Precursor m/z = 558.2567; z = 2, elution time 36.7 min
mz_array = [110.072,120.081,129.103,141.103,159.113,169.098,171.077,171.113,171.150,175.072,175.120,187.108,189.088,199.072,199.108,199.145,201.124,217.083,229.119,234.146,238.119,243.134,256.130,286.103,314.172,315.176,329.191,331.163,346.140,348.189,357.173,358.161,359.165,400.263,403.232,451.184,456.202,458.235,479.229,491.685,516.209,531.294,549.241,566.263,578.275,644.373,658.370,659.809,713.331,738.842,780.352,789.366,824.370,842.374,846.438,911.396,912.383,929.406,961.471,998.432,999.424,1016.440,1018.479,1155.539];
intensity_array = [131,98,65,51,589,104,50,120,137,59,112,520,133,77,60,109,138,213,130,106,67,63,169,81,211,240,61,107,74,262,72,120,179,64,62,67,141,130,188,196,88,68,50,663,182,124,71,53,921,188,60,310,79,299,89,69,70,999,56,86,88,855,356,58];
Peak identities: {"234.146": "y2+", "348.189": "y3+", "479.229": "y4+", "566.263": "y5+", "713.331": "y6+", "357.173": "y6++", "842.374": "y7+", "929.406": "y8+", "1016.440": "y9+", "187.108": "b2+", "129.103": "y1-H2O+", "331.163": "y3-NH3+", "824.370": "y7-H2O+", "911.396": "y8-H2O+", "912.383": "y8-NH3+", "456.202": "y8-H2O++", "998.432": "y9-H2O+", "169.098": "b2-H2O+", "256.130": "b3-H2O+", "159.113": "a2+", "175.072": "internal-SS", "189.088": "internal-SE-CO", "199.072": "internal-SE-H2O", "217.083": "internal-SE", "451.184": "internal-SSEF", "120.081": "imm. F"}
Sequence: VSSEFSMNSK, 99%
Modified residues: none
Share of listed intensity explained: 61%
Backbone bonds with an ion: 8 of 9
Organism: Homo sapiens

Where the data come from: Material from Homo sapiens was analysed. Fragment ions were generated by HCD.